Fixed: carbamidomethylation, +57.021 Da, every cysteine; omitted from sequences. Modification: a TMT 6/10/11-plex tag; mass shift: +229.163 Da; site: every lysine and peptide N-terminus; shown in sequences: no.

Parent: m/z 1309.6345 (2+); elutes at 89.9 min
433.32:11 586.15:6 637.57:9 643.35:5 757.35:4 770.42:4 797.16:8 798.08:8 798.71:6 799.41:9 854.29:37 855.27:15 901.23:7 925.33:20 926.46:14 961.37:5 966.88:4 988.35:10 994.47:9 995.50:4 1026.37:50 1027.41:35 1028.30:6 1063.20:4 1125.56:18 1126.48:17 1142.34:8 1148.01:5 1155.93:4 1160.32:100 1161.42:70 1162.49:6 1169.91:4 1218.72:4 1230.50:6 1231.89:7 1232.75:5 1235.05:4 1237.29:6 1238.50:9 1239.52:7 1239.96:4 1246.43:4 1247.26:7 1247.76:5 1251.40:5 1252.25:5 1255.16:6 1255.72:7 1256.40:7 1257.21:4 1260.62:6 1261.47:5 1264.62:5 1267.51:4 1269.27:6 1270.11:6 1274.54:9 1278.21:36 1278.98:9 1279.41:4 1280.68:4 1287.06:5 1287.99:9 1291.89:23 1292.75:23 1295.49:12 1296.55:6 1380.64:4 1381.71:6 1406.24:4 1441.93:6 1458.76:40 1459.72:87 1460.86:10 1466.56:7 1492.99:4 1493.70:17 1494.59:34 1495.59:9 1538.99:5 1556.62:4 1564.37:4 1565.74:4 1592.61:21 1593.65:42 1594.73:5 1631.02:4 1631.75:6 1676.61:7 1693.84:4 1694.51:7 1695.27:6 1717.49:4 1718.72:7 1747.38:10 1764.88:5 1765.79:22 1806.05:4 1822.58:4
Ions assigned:
  433.32 y2
  586.15 b6
  643.35 b7
  757.35 b9
  797.16 y5
  854.29 y6
  855.27 y6 iso1
  901.23 b11
  925.33 y7
  926.46 y7 iso1
  988.35 b12
  1026.37 y8
  1027.41 y8 iso1
  1125.56 y9
  1142.34 b14-H2O
  1160.32 b14
  1161.42 b14 iso1
  1238.50 y10
  1239.52 y10 iso1
  1295.49 y11
  1296.55 y11 iso1
  1380.64 b16
  1458.76 y12
  1493.70 b17
  1556.62 y13-NH3
  1592.61 b18
  1693.84 b19
  1764.88 b20
Putative IDs:
1. AGGGGGGGGGSSGDYGLVTAGCGFGK | 99%
Mods: only the fixed ones
Chemical formula: C104[13C]8H174N30[15N]2O38S
Share of listed intensity explained: 46%
Bond coverage: 14 of 25
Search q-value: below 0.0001
Taxon: Mus musculus

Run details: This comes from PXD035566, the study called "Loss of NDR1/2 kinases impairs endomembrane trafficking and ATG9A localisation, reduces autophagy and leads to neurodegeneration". Source species: Mus musculus. Sample conditions: strain: C57BL/6J background; material: hippocampus; time: postnatal day 20; extract: total proteome (phospho-enrichment flow-through), high-pH reversed-phase fraction; tmt mix: 5 control and 5 Ndr1/2 double knockout hippocampi; fraction: high-pH fraction 4. Proteolysis was carried out with trypsin. The instrument was Orbitrap Eclipse, and the fragmentation method was CID. Expect fragment mass errors of up to 0.5 m/z.